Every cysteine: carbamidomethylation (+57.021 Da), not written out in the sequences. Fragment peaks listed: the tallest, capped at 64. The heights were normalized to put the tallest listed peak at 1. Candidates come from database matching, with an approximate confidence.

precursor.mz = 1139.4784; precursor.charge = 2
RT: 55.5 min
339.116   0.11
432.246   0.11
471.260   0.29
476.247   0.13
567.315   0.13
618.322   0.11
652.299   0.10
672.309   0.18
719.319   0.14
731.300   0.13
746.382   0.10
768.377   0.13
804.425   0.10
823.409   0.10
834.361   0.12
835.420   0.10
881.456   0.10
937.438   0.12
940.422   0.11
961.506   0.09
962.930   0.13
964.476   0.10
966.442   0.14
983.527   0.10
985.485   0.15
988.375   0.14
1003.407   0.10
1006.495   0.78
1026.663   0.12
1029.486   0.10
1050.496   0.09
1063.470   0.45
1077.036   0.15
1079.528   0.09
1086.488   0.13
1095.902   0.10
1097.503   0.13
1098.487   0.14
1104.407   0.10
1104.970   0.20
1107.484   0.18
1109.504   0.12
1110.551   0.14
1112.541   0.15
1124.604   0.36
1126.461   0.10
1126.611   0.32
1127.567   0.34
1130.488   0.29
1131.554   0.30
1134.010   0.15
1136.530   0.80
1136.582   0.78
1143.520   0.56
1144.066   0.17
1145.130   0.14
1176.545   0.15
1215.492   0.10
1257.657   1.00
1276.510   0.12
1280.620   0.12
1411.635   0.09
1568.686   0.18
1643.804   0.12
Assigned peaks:
  476.247 y4
  834.361 y7
  1063.470 y9
  1107.484 precursor-CH4SO++
  1130.488 precursor-H2O++
  1176.545 y10
  1215.492 b10
Peptide: TDIM(+15.99)SM(+15.99)FEDLTQDDQDSVR [good]
PTMs: oxidation on M4 and oxidation on M6
Formula: C91H144N24O40S2
Cleavages seen: 4 of 18
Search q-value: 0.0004
Measured neutral mass: 2276.942 Da
Order not fixed by the main ion series: T1-D9, T11-Q12, D13-Q15, D16-R19

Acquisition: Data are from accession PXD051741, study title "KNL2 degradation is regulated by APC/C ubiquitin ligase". This one is from Arabidopsis thaliana. Protease used: trypsin. These spectra were measured on maXis.